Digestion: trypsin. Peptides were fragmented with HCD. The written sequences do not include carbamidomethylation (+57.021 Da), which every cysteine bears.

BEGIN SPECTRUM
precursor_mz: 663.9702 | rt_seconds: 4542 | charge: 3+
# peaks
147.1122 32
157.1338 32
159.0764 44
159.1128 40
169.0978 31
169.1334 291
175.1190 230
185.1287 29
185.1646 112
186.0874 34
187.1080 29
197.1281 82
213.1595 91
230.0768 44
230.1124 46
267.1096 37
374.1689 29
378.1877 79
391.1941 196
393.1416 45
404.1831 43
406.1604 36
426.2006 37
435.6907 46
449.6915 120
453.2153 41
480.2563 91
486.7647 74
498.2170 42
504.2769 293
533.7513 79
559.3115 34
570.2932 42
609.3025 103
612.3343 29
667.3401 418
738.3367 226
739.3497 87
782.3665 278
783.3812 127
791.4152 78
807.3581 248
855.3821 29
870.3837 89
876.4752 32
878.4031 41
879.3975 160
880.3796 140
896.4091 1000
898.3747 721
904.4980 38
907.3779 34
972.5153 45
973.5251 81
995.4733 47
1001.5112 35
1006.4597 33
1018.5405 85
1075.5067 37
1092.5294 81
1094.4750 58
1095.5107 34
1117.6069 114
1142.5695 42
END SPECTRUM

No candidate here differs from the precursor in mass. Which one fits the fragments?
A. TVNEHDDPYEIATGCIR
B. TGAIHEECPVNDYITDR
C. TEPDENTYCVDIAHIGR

B.

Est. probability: 99%
Peaks accounted for:
157.13	int(AI-CO)
159.08	b2
169.13	int(PV-CO)
175.12	y1
185.13	int(AI)
197.13	int(PV)
230.08	int(ND)
230.11	b3
267.11	int(HE)
374.17	y3-NH3
391.19	y3
393.14	int(NDY)
426.20	int(PVND)
449.69	b8²⁺
480.26	b5
498.22	b9²⁺
504.28	y4
609.30	b6
667.34	y5
738.34	b7
782.37	y6
878.40	y7-H2O
879.40	y7-NH3
896.41	y7
898.37	b8
995.47	y8
1075.51	y9-NH3
1092.53	y9
1094.48	b10